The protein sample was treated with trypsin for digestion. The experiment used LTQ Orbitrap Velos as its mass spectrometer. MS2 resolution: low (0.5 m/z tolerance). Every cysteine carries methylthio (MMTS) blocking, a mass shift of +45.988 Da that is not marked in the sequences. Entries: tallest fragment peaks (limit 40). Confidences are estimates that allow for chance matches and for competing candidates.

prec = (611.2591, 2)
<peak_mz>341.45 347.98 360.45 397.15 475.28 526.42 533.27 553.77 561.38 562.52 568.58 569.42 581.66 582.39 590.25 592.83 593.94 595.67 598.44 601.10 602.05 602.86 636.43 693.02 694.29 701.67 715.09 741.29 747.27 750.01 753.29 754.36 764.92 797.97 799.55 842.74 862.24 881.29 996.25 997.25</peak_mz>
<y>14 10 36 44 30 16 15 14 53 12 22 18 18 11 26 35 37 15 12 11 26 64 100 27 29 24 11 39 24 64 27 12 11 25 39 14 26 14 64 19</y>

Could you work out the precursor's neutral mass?
1220.504 Da = 2 × (m/z − 1.00728).

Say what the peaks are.
* 360.45 = y3 +QGR
* 475.28 = y4 +D
* 590.25 = y5 +D
* 753.29 = y6 +Y
* 881.29 = y7 +Q
* 996.25 = y8 +D
* 747.27 = b6
* 862.24 = b7 +D
* 602.05 = precursor-H2O++
* 754.36 = y6 isotope
* 997.25 = y8 isotope

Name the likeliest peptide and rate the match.
PQDQYDDQGR
Confidence in the match: 99%
Close rivals: n/a

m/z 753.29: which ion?
The ion observed at m/z 753.29 is y6. It represents the last 6 residues (YDDQGR), charge 1+.